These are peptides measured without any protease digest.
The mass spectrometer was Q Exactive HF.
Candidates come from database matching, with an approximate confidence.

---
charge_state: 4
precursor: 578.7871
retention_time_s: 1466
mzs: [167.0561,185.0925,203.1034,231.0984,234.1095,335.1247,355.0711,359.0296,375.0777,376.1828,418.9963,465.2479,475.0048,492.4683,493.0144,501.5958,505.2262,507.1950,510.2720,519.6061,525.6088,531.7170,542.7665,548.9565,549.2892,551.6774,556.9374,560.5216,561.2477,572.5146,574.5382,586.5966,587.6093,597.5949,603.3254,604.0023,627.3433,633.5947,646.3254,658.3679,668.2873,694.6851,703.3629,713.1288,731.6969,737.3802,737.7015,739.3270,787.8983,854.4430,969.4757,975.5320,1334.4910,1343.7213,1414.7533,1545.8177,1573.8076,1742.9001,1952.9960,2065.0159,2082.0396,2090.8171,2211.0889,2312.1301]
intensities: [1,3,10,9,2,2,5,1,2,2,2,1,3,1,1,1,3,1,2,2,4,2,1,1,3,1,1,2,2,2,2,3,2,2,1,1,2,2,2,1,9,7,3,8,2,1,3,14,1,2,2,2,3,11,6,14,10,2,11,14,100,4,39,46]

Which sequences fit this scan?
1. TEEFERSKRKNPAAYENDK - confident, 99%

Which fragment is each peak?
203.1034 (a2); 231.0984 (b2); 376.1828 (y3); 501.5958 (b12 3+); 505.2262 (y4); 548.9565 (b14 3+); 574.5382 (precursor-NH3 4+); 646.3254 (b16 3+); 668.2873 (y5); 694.6851 (y17 3+); 703.3629 (b11 2+); 737.7015 (y18 3+); 739.3270 (y6); 1545.8177 (a13); 1573.8076 (b13); 1952.9960 (y16); 2065.0159 (y17-NH3); 2082.0396 (y17); 2211.0889 (y18); 2312.1301 (precursor)

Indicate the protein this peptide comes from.
Cytochrome b-c1 complex subunit 8 (UQCRQ, O14949), residues 64 to 82.

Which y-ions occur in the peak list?
y3, y4, y5, y6, y16, y17 and y18.